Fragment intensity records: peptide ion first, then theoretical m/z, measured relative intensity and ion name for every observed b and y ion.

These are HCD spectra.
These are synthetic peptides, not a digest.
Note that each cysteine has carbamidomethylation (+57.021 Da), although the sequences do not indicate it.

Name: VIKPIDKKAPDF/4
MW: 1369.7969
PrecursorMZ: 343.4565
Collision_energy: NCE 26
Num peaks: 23
166.086 56 y1
213.160 6 b2
281.113 5 y2
353.200 5 y6++
364.238 3 b10+++
378.166 7 y3
386.889 3 y10+++
397.760 1 b7++
402.580 22 b11+++
410.714 2 y7++
424.583 43 y11+++
449.203 2 y4
461.808 4 b8++
467.256 5 y8++
515.782 100 y9++
545.853 2 b10++
577.298 4 y5
579.830 31 y10++
666.419 2 b6
705.393 2 y6
820.420 10 y7
933.504 3 y8
1030.557 1 y9

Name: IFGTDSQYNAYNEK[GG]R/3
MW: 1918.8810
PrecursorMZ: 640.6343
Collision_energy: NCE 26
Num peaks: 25
175.119 9 y1
261.160 36 b2
318.181 4 b3
330.675 4 y4++
412.206 7 y5++
417.257 11 y2
447.725 4 y6++
534.256 3 b5
546.299 12 y3
650.307 3 y9++
660.342 35 y4
693.823 7 y10++
749.346 9 b7
751.337 9 y11++
801.861 13 y12++
823.406 43 y5
830.372 100 y13++
894.443 27 y6
903.906 58 y14++
912.410 3 b8
1008.486 33 y7
1026.453 4 b9
1097.490 7 b10
1171.549 17 y8
1299.608 2 y9

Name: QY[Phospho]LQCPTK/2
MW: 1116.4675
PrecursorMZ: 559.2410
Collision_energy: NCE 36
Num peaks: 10
147.113 45 y1
248.160 26 y2
345.213 100 y3
372.096 12 b2
485.180 30 b3
505.244 52 y4
613.238 7 b4
633.302 12 y5
746.387 27 y6
989.416 8 y7